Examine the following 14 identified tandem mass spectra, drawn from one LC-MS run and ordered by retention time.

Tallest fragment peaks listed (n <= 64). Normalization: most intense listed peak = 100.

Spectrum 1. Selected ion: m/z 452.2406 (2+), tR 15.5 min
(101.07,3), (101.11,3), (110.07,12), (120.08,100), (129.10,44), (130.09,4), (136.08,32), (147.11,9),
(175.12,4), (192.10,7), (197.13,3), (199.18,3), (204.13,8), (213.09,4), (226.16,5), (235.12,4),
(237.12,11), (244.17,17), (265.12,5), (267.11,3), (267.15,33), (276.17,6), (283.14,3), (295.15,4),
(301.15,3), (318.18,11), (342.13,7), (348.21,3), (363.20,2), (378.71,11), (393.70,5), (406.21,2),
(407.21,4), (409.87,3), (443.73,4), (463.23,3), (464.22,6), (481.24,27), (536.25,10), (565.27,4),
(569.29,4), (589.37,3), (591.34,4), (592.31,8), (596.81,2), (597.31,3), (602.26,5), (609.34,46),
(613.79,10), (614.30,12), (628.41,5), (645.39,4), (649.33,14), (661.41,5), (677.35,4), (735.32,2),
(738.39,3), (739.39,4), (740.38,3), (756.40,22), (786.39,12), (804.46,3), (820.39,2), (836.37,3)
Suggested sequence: FFKYNGK
Conf.: confident
Marked peaks:
m/z 147.11: y1
m/z 204.13: y2
m/z 318.18: y3
m/z 481.24: y4
m/z 609.34: y5
m/z 756.40: y6
m/z 378.71: y6(2+)
m/z 295.15: b2
m/z 129.10: y1-H2O
m/z 130.09: y1-NH3
m/z 301.15: y3-NH3
m/z 464.22: y4-NH3
m/z 592.31: y5-NH3
m/z 739.39: y6-NH3
m/z 267.15: a2
m/z 443.73: p-NH3(2+)
m/z 276.17: internal-FK
m/z 406.21: internal-KYN
m/z 101.11: Imm-K
m/z 120.08: Imm-F
m/z 136.08: Imm-Y
Likely co-fragmented peptide: KPDEVHLEMTR (3+), giving y1 175.12, b2 226.16, y3 407.21, y4 536.25, b5 569.29, y5 649.33, y6 786.39

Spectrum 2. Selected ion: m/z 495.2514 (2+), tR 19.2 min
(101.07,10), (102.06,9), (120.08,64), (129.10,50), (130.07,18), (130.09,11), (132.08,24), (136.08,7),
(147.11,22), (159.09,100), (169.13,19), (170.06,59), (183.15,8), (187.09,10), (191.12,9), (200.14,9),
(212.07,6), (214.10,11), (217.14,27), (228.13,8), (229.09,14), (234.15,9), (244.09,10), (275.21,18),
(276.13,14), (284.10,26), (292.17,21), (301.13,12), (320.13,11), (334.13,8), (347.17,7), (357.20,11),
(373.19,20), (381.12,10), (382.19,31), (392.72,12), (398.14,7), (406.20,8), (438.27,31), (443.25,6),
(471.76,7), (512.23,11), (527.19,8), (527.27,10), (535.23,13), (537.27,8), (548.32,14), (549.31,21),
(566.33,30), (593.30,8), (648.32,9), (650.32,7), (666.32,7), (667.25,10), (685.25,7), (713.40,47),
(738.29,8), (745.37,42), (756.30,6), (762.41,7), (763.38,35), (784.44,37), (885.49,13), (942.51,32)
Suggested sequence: IMPLEGDSK
Conf.: probable
Marked peaks:
m/z 147.11: y1
m/z 234.15: y2
m/z 406.20: y4
m/z 535.23: y5
m/z 648.32: y6
m/z 745.37: y7
m/z 373.19: y7(2+)
m/z 129.10: y1-H2O
m/z 130.09: y1-NH3
m/z 217.14: a2
m/z 102.06: Imm-E

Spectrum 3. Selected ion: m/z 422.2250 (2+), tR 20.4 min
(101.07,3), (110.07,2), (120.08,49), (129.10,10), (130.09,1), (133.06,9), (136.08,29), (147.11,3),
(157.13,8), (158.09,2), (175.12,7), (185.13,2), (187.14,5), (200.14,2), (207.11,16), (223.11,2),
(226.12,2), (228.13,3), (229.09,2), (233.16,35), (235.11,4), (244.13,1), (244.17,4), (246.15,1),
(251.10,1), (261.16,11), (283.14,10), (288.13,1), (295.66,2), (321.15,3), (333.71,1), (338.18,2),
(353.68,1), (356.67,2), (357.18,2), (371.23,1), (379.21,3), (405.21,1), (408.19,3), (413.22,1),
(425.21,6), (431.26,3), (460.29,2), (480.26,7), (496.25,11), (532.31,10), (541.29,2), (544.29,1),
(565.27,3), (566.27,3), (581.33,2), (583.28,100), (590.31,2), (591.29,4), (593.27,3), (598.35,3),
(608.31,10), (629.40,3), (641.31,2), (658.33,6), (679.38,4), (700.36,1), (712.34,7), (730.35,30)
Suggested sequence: LFGTFMK
Conf.: probable
Marked peaks:
m/z 147.11: y1
m/z 425.21: y3
m/z 583.28: y5
m/z 730.35: y6
m/z 261.16: b2
m/z 129.10: y1-H2O
m/z 130.09: y1-NH3
m/z 408.19: y3-NH3
m/z 565.27: y5-H2O
m/z 566.27: y5-NH3
m/z 283.14: y5-H2O(2+)
m/z 712.34: y6-H2O
m/z 356.67: y6-H2O(2+)
m/z 357.18: y6-NH3(2+)
m/z 233.16: a2
m/z 413.22: p-H2O(2+)
m/z 120.08: Imm-F

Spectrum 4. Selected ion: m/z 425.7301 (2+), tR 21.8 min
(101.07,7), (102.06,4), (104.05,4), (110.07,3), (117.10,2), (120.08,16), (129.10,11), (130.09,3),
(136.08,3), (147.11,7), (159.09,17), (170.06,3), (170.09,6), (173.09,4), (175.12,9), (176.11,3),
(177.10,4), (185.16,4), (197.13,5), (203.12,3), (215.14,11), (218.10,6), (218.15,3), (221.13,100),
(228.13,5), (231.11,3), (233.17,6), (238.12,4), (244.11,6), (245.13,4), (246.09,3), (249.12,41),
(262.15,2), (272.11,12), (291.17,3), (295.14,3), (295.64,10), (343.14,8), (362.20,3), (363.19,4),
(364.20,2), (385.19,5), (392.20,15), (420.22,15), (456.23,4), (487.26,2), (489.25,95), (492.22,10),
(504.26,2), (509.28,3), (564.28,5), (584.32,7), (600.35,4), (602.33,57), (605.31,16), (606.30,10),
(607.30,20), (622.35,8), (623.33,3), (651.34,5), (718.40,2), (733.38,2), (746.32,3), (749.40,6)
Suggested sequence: TFLPC[+71.0371]AK
Conf.: probable
Marked peaks:
m/z 147.11: y1
m/z 218.15: y2
m/z 392.20: y3
m/z 489.25: y4
m/z 245.13: y4(2+)
m/z 602.33: y5
m/z 749.40: y6
m/z 249.12: b2
m/z 129.10: y1-H2O
m/z 130.09: y1-NH3
m/z 231.11: b2-H2O
m/z 221.13: a2
m/z 218.10: internal-C[+71.0371]A-CO
m/z 244.11: internal-PC[+71.0371]-CO
m/z 246.09: internal-C[+71.0371]A
m/z 272.11: internal-PC[+71.0371]
m/z 343.14: internal-PC[+71.0371]A
m/z 385.19: internal-LPC[+71.0371]
m/z 456.23: internal-LPC[+71.0371]A
m/z 120.08: Imm-F
Likely co-fragmented peptide: VQLFASGK (2+), giving b2 228.13, y3 291.17, y4 362.20, y5 509.28, y6 622.35

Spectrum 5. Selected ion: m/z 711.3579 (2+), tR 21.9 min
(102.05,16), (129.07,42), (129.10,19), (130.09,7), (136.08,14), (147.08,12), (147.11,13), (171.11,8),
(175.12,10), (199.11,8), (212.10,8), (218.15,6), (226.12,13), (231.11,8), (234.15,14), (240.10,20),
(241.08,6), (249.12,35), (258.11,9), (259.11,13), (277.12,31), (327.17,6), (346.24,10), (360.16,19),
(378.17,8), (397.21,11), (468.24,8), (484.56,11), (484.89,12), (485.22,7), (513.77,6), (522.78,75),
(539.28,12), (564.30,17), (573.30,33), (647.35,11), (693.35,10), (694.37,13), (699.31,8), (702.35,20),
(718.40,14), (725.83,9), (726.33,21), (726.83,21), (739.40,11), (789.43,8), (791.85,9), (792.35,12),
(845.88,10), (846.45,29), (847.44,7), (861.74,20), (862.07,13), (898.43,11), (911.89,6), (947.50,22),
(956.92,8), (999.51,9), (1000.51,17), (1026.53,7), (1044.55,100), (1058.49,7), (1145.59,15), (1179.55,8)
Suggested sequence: EFTPTGAAWDKAK
Conf.: confident
Marked peaks:
m/z 147.11: y1
m/z 218.15: y2
m/z 346.24: y3
m/z 647.35: y5
m/z 718.40: y6
m/z 789.43: y7
m/z 846.45: y8
m/z 947.50: y9
m/z 1044.55: y10
m/z 522.78: y10(2+)
m/z 1145.59: y11
m/z 573.30: y11(2+)
m/z 277.12: b2
m/z 378.17: b3
m/z 129.10: y1-H2O
m/z 130.09: y1-NH3
m/z 1026.53: y10-H2O
m/z 513.77: y10-H2O(2+)
m/z 564.30: y11-H2O(2+)
m/z 259.11: b2-H2O
m/z 360.16: b3-H2O
m/z 102.05: a1
m/z 249.12: a2
m/z 702.35: p-H2O(2+)
m/z 129.07: internal-GA
m/z 171.11: internal-TP-CO
m/z 199.11: internal-TP
m/z 327.17: internal-PTGA
Likely co-fragmented peptide: EQPQTTHADRYHENMPYSIAAYSK (4+), giving y2 234.15, b2 258.11, y3 397.21, y4 468.24, y5 539.28, y7 739.40, y9 999.51

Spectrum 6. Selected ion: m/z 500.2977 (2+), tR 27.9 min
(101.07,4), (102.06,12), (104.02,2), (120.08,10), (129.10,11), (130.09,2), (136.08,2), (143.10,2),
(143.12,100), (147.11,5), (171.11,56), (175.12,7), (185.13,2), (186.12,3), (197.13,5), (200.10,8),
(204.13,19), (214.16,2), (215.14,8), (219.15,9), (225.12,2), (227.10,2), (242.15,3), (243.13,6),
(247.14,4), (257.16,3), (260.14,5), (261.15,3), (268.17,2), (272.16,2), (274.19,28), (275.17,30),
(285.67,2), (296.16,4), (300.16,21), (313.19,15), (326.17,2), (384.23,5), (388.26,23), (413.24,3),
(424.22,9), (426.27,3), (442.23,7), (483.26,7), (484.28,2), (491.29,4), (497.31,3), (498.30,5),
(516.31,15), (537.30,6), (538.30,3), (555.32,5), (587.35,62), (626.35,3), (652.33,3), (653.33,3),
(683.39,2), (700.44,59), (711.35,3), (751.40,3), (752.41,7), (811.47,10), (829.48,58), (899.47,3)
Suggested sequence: GLELAQIAGK
Conf.: confident
Marked peaks:
m/z 147.11: y1
m/z 204.13: y2
m/z 275.17: y3
m/z 388.26: y4
m/z 516.31: y5
m/z 587.35: y6
m/z 700.44: y7
m/z 829.48: y8
m/z 171.11: b2
m/z 300.16: b3
m/z 413.24: b4
m/z 484.28: b5
m/z 129.10: y1-H2O
m/z 130.09: y1-NH3
m/z 186.12: y2-H2O
m/z 257.16: y3-H2O
m/z 285.67: y6-NH3(2+)
m/z 811.47: y8-H2O
m/z 143.12: a2
m/z 272.16: a3
m/z 491.29: p-H2O(2+)
m/z 185.13: internal-LA
m/z 200.10: internal-AQ
m/z 214.16: internal-QI-CO
m/z 215.14: internal-LE-CO
m/z 225.12: internal-LE-H2O
m/z 242.15: internal-QI
m/z 243.13: internal-LE
m/z 313.19: internal-LAQ
m/z 384.23: internal-AQIA
m/z 426.27: internal-LAQI
m/z 442.23: internal-ELAQ
m/z 101.07: Imm-Q
m/z 102.06: Imm-E

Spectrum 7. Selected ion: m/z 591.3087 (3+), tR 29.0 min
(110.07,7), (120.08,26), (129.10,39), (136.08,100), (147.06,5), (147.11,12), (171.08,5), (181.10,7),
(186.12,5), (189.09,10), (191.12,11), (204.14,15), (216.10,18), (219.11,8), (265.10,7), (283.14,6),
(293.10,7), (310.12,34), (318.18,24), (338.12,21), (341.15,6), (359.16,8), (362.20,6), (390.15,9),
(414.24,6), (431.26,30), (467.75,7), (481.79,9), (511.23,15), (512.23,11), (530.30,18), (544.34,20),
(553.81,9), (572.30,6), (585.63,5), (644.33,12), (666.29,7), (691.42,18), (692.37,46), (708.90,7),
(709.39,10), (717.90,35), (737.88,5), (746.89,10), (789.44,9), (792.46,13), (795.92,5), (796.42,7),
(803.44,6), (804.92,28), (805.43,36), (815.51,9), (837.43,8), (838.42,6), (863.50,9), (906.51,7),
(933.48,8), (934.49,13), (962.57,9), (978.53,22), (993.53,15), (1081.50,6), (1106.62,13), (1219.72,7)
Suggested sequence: YC[+71.0371]SQIKDATFILNGK
Conf.: probable
Marked peaks:
m/z 147.11: y1
m/z 204.14: y2
m/z 318.18: y3
m/z 431.26: y4
m/z 544.34: y5
m/z 691.42: y6
m/z 792.46: y7
m/z 863.50: y8
m/z 978.53: y9
m/z 1106.62: y10
m/z 553.81: y10(2+)
m/z 1219.72: y11
m/z 717.90: y13(2+)
m/z 804.92: y14(2+)
m/z 338.12: b2
m/z 666.29: b5
m/z 1081.50: b9
m/z 129.10: y1-H2O
m/z 186.12: y2-H2O
m/z 414.24: y4-NH3
m/z 708.90: y13-H2O(2+)
m/z 709.39: y13-NH3(2+)
m/z 795.92: y14-H2O(2+)
m/z 796.42: y14-NH3(2+)
m/z 310.12: a2
m/z 585.63: p-NH3(3+)
m/z 216.10: internal-SQ
m/z 390.15: internal-C[+71.0371]SQ
m/z 120.08: Imm-F
m/z 136.08: Imm-Y

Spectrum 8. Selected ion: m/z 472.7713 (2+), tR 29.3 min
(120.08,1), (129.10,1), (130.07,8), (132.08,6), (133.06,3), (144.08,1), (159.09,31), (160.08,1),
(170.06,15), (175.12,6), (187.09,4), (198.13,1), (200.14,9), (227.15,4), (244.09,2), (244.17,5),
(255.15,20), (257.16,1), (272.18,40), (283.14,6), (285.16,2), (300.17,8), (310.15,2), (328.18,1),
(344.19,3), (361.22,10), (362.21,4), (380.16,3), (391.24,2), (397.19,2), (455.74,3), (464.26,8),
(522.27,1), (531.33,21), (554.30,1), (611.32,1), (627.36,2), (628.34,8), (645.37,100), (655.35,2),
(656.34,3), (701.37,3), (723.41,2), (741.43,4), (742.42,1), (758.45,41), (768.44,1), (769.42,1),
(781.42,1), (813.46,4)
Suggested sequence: WLNGISVR
Conf.: confident
Marked peaks:
m/z 175.12: y1
m/z 361.22: y3
m/z 531.33: y5
m/z 645.37: y6
m/z 758.45: y7
m/z 300.17: b2
m/z 257.16: y2-NH3
m/z 344.19: y3-NH3
m/z 627.36: y6-H2O
m/z 628.34: y6-NH3
m/z 741.43: y7-NH3
m/z 397.19: b3-NH3
m/z 272.18: a2
m/z 464.26: p-NH3(2+)
m/z 285.16: internal-LNG
m/z 159.09: Imm-W

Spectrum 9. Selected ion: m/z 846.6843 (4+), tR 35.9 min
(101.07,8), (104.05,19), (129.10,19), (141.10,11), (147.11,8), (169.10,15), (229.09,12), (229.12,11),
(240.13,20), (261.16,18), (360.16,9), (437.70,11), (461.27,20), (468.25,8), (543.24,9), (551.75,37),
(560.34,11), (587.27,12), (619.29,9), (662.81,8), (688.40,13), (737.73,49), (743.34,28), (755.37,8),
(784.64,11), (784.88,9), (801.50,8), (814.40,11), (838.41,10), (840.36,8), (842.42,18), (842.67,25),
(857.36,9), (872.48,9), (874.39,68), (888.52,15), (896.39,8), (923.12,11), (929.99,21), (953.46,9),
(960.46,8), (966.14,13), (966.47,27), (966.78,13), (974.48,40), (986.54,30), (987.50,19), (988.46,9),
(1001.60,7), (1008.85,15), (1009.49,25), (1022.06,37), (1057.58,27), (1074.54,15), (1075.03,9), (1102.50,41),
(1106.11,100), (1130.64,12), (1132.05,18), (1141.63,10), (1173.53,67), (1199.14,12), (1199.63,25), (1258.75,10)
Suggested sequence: NNSGRDVMIDAPAAIDDEQLKELSLQVTVNK
Conf.: confident
Marked peaks:
m/z 147.11: y1
m/z 261.16: y2
m/z 461.27: y4
m/z 560.34: y5
m/z 688.40: y6
m/z 888.52: y8
m/z 1001.60: y9
m/z 1130.64: y10
m/z 1258.75: y11
m/z 872.48: y15(2+)
m/z 929.99: y16(2+)
m/z 986.54: y17(2+)
m/z 1022.06: y18(2+)
m/z 1057.58: y19(2+)
m/z 1106.11: y20(2+)
m/z 737.73: y20(3+)
m/z 1141.63: y21(2+)
m/z 1199.14: y22(2+)
m/z 229.09: b2
m/z 743.34: b7
m/z 874.39: b8
m/z 437.70: b8(2+)
m/z 1102.50: b10
m/z 551.75: b10(2+)
m/z 1173.53: b11
m/z 587.27: b11(2+)
m/z 1008.85: b28(3+)
m/z 129.10: y1-H2O
m/z 857.36: b8-NH3
m/z 543.24: b10-NH3(2+)
m/z 141.10: internal-AP-CO
m/z 169.10: internal-AP
m/z 229.12: internal-ID
m/z 240.13: internal-APA
m/z 360.16: internal-MID
m/z 468.25: internal-PAAID
m/z 101.07: Imm-Q
m/z 104.05: Imm-M

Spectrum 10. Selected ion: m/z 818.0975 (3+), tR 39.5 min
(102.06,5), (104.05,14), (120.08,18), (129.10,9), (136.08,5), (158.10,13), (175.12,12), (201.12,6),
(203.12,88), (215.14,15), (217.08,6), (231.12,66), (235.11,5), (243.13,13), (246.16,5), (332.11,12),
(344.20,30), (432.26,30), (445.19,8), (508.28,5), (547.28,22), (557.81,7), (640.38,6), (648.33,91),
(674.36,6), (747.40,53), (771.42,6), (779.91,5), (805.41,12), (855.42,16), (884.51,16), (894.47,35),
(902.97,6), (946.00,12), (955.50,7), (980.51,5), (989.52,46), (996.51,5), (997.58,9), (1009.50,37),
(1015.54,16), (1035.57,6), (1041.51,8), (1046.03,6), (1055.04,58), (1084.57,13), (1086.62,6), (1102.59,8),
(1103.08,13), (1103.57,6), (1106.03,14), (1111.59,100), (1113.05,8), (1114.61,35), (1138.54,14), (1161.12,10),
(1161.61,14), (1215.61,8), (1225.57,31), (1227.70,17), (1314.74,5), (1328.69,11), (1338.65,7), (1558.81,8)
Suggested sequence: MVLMSSRPIVLSEDFVTDSAVR
Conf.: probable
Marked peaks:
m/z 175.12: y1
m/z 432.26: y4
m/z 547.28: y5
m/z 648.33: y6
m/z 747.40: y7
m/z 894.47: y8
m/z 1009.50: y9
m/z 1138.54: y10
m/z 1225.57: y11
m/z 1338.65: y12
m/z 946.00: y17(2+)
m/z 989.52: y18(2+)
m/z 1055.04: y19(2+)
m/z 1111.59: y20(2+)
m/z 1161.12: y21(2+)
m/z 231.12: b2
m/z 344.20: b3
m/z 805.41: b7
m/z 1015.54: b9
m/z 508.28: b9(2+)
m/z 1114.61: b10
m/z 557.81: b10(2+)
m/z 1227.70: b11
m/z 1314.74: b12
m/z 1558.81: b14
m/z 779.91: b14(2+)
m/z 902.97: b16(2+)
m/z 980.51: y18-H2O(2+)
m/z 1103.08: y20-NH3(2+)
m/z 203.12: a2
m/z 1086.62: a10
m/z 201.12: internal-LS
m/z 217.08: internal-SE
m/z 332.11: internal-SED
m/z 445.19: internal-LSED
m/z 102.06: Imm-E
m/z 104.05: Imm-M
m/z 120.08: Imm-F

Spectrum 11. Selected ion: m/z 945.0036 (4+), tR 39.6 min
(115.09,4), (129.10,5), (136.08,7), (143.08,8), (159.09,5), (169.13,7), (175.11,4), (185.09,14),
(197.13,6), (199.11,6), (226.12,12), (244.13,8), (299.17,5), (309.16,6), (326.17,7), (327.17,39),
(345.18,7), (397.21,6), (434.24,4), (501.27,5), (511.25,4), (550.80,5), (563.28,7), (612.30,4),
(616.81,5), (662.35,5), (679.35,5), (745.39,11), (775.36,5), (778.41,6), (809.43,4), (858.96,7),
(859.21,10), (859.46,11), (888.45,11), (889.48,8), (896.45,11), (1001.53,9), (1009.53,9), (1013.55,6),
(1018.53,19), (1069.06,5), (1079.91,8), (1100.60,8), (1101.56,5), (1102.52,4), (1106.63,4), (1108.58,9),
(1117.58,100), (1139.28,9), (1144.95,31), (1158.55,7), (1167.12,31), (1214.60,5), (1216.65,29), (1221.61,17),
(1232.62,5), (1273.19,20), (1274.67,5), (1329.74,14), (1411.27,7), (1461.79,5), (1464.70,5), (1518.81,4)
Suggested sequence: AATTPVEANTYLIVVPTPFKAKNEPDISFVESATR
Conf.: confident
Marked peaks:
m/z 434.24: y4
m/z 563.28: y5
m/z 662.35: y6
m/z 809.43: y7
m/z 896.45: y8
m/z 1009.53: y9
m/z 1221.61: y11
m/z 1464.70: y13
m/z 1018.53: y18(2+)
m/z 679.35: y18(3+)
m/z 1069.06: y19(2+)
m/z 1117.58: y20(2+)
m/z 745.39: y20(3+)
m/z 1167.12: y21(2+)
m/z 778.41: y21(3+)
m/z 1216.65: y22(2+)
m/z 1273.19: y23(2+)
m/z 1329.74: y24(2+)
m/z 1411.27: y25(2+)
m/z 1461.79: y26(2+)
m/z 1518.81: y27(2+)
m/z 1144.95: y31(3+)
m/z 143.08: b2
m/z 244.13: b3
m/z 345.18: b4
m/z 1232.62: b12
m/z 1108.58: y20-H2O(2+)
m/z 226.12: b3-H2O
m/z 327.17: b4-H2O
m/z 1102.52: b11-NH3
m/z 1214.60: b12-H2O
m/z 115.09: a2
m/z 169.13: internal-PV-CO
m/z 197.13: internal-PV
m/z 199.11: internal-TP
m/z 326.17: internal-PVE
m/z 397.21: internal-PVEA
m/z 511.25: internal-PVEAN
m/z 612.30: internal-PVEANT
m/z 136.08: Imm-Y

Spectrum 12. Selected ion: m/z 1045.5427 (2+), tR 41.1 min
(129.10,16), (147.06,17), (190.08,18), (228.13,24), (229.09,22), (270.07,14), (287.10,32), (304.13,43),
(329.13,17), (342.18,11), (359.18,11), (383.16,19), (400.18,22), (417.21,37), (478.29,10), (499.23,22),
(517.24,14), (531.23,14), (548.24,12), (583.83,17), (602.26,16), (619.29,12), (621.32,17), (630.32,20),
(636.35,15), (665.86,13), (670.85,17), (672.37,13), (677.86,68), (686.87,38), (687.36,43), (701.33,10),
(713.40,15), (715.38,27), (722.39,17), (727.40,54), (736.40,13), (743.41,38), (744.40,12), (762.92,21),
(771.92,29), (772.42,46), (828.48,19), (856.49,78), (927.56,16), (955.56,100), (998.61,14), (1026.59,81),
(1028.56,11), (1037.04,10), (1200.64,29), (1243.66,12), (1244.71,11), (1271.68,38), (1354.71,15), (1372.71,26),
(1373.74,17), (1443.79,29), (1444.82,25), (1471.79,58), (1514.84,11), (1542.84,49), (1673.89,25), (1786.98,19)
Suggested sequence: LRTETAAIVAC[+71.0371]ATVAMINNG
Conf.: probable
Marked peaks:
m/z 190.08: y2
m/z 304.13: y3
m/z 417.21: y4
m/z 619.29: y6
m/z 672.37: b6
m/z 743.41: b7
m/z 856.49: b8
m/z 955.56: b9
m/z 1026.59: b10
m/z 1200.64: b11
m/z 1271.68: b12
m/z 636.35: b12(2+)
m/z 1372.71: b13
m/z 686.87: b13(2+)
m/z 1471.79: b14
m/z 736.40: b14(2+)
m/z 1542.84: b15
m/z 771.92: b15(2+)
m/z 1673.89: b16
m/z 1786.98: b17
m/z 287.10: y3-NH3
m/z 400.18: y4-NH3
m/z 531.23: y5-NH3
m/z 602.26: y6-NH3
m/z 701.33: y7-NH3
m/z 1354.71: b13-H2O
m/z 677.86: b13-H2O(2+)
m/z 727.40: b14-H2O(2+)
m/z 762.92: b15-H2O(2+)
m/z 927.56: a9
m/z 998.61: a10
m/z 1443.79: a14
m/z 1514.84: a15
m/z 1037.04: p-NH3(2+)
m/z 228.13: internal-IN
m/z 229.09: internal-NN
m/z 342.18: internal-INN
m/z 359.18: internal-MIN
m/z 687.36: b13(2+) 13C
m/z 772.42: b15(2+) 13C

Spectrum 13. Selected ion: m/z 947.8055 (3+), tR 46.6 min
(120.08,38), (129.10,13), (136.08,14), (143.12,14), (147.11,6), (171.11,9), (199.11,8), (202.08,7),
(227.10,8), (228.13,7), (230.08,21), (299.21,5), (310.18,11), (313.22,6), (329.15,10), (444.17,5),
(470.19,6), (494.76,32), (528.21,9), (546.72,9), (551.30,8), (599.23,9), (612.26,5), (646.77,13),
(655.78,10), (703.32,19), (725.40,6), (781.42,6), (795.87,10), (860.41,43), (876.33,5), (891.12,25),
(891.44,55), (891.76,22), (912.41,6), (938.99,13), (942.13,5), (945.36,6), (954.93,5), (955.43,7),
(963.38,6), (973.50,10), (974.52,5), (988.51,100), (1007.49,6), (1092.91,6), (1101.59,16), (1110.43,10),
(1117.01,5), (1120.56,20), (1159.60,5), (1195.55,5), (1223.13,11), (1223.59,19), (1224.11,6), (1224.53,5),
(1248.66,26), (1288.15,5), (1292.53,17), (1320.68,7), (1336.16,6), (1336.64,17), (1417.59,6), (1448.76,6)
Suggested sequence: AVPEGGEENYSFLSIFLPTEEQTRK
Conf.: probable
Marked peaks:
m/z 147.11: y1
m/z 988.51: y8
m/z 494.76: y8(2+)
m/z 1101.59: y9
m/z 551.30: y9(2+)
m/z 1248.66: y10
m/z 1448.76: y12
m/z 1336.16: y23(2+)
m/z 171.11: b2
m/z 129.10: y1-H2O
m/z 143.12: a2
m/z 942.13: p-NH3(3+)
m/z 199.11: internal-PT
m/z 227.10: internal-PE
m/z 470.19: internal-PEGGE
m/z 599.23: internal-PEGGEE
m/z 120.08: Imm-F
m/z 136.08: Imm-Y

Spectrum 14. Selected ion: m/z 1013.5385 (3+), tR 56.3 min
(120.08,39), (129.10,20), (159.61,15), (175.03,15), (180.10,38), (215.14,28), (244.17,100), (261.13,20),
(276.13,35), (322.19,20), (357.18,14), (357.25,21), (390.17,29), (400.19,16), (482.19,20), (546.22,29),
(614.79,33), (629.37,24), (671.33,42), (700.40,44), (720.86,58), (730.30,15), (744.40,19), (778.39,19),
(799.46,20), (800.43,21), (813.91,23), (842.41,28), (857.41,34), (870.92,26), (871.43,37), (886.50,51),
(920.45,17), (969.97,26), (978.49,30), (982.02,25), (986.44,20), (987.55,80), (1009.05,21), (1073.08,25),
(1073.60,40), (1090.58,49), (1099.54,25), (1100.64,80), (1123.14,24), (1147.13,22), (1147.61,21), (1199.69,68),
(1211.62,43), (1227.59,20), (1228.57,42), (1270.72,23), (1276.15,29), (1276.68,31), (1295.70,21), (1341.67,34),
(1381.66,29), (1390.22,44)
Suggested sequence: AGTSGGDPTIEIELVDAGGVVITSVATGNIPK
Conf.: probable
Marked peaks:
m/z 244.17: y2
m/z 357.25: y3
m/z 629.37: y6
m/z 700.40: y7
m/z 799.46: y8
m/z 886.50: y9
m/z 987.55: y10
m/z 1100.64: y11
m/z 1199.69: y12
m/z 546.22: b7
m/z 857.41: b10
m/z 986.44: b11
m/z 1099.54: b12
m/z 1228.57: b13
m/z 1341.67: b14
m/z 129.10: y1-H2O
m/z 1295.70: y26-H2O(2+)

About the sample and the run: The study's record names Cellulophaga lytica and Pseudosulfitobacter pseudonitzschiae. Experimental condition: material: cells from agar colonies; medium: RMAR agar (1.2% agar). Protein cleavage by trypsin. For these measurements the instrument was Orbitrap Exploris 480 and fragmentation was done by HCD.